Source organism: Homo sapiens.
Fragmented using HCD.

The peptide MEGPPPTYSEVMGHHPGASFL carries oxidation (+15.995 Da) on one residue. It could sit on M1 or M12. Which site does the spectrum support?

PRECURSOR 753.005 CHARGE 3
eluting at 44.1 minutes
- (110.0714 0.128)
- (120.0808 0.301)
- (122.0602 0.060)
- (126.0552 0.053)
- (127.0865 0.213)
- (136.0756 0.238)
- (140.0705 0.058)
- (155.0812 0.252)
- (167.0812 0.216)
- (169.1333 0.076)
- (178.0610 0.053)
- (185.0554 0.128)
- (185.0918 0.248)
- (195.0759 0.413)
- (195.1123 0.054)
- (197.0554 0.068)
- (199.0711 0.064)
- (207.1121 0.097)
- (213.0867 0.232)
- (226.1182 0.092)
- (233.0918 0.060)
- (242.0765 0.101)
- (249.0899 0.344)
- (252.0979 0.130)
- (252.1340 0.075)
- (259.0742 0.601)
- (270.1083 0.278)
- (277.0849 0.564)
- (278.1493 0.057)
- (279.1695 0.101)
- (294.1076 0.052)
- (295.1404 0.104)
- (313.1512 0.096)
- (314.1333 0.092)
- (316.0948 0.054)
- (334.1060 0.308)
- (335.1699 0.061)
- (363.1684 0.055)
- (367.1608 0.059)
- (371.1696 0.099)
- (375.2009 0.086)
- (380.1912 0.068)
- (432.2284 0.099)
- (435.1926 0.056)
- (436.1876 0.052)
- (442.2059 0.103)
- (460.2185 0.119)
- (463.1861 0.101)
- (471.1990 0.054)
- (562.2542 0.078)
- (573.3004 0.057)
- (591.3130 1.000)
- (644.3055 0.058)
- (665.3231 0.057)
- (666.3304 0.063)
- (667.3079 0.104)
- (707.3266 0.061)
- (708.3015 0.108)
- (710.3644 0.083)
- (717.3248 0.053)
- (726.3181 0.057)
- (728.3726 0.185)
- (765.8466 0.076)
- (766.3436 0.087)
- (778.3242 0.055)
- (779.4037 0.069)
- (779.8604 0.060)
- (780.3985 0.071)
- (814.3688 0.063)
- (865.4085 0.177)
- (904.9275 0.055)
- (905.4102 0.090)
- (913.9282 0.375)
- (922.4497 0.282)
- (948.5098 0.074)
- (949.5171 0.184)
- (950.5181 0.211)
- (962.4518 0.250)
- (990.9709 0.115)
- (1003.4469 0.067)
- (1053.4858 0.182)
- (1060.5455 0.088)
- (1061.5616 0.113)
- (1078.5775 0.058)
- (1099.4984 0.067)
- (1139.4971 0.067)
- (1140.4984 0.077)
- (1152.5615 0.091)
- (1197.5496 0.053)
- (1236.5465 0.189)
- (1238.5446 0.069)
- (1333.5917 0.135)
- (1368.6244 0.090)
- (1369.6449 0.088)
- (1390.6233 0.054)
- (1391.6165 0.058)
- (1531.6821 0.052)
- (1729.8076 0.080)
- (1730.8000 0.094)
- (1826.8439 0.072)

With the modification at M1, the peptide reads M(+15.99)EGPPPTYSEVMGHHPGASFL. The site that agrees with b(2) at 277.0849, b(3) at 334.1060 and y(17)++ at 913.9282 is M1 and not M12.

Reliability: 99%
Fragment ions:
110.0714	Imm-H
120.0808	Imm-F
127.0865	internal GP-CO
136.0756	Imm-Y
155.0812	internal GP
195.1123	internal PP
213.0867	b(2)-CH4SO
226.1182	internal PGA
249.0899	a(2)
252.1340	internal GPP
259.0742	b(2)-H2O
270.1083	b(3)-CH4SO
277.0849	b(2)
279.1695	y(2)
313.1512	internal PGAS
316.0948	b(3)-H2O
334.1060	b(3)
363.1684	internal GASF
367.1608	b(4)-CH4SO
460.2185	internal PGASF
463.1861	internal MGHH
573.3004	y(6)-H2O
591.3130	y(6)
708.3015	b(7)-H2O
710.3644	y(7)-H2O
726.3181	b(7)
728.3726	y(7)
766.3436	y(14)++
865.4085	y(16)++
904.9275	y(17)-H2O++
913.9282	y(17)++
922.4497	y(9)
962.4518	y(18)++
990.9709	y(19)++
1053.4858	y(10)
1152.5615	y(11)
1368.6244	y(13)
1531.6821	y(14)
1729.8076	y(16)
1730.8000	y(16) M+1
1826.8439	y(17)